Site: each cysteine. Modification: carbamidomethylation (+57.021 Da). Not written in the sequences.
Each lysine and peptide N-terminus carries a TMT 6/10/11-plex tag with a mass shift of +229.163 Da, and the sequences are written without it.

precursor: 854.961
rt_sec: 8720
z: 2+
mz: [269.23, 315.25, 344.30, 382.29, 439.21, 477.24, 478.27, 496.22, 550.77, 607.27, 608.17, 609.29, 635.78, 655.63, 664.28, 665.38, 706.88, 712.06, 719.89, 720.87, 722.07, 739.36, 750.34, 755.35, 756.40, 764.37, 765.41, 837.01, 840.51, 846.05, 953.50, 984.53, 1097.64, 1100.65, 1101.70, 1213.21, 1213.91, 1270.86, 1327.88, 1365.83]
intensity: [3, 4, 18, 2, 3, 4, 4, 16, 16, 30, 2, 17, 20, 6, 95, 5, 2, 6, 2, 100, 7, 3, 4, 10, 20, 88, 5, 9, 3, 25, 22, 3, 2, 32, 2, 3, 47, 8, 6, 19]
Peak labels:
269.23: y2
344.30: b1
382.29: y3
439.21: y4
496.22: y5
607.27: b4-H2O
608.17: b4-H2O isotope
609.29: y6
739.36: b5
756.40: y7
840.51: b6
846.05: precursor-H2O++
953.50: b7
1100.65: b8
1101.70: b8 isotope
1213.91: b9
1270.86: b10
1327.88: b11
1365.83: y13
Peptide: NPPSNTLFIGGLSY
ID confidence: 0.99
Calculated mass: 1707.9035 Da; Explained intensity: 41%; Bond coverage: 9 of 13; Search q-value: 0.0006; Protein: Nucleolin S homeolog (PAPYR_8034, A0ABQ8UBH7); Residues: 354-367; Species: Paratrimastix pyriformis; Neutral mass: 1707.907 Da; Residues whose order the peaks leave open: P2-N5, S13-Y14

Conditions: The sample was obtained from Paratrimastix pyriformis. The digestion used trypsin. MS instrument: Orbitrap Fusion | fragmentation: CID. Fragment masses are of low resolution, good to about 0.5 m/z.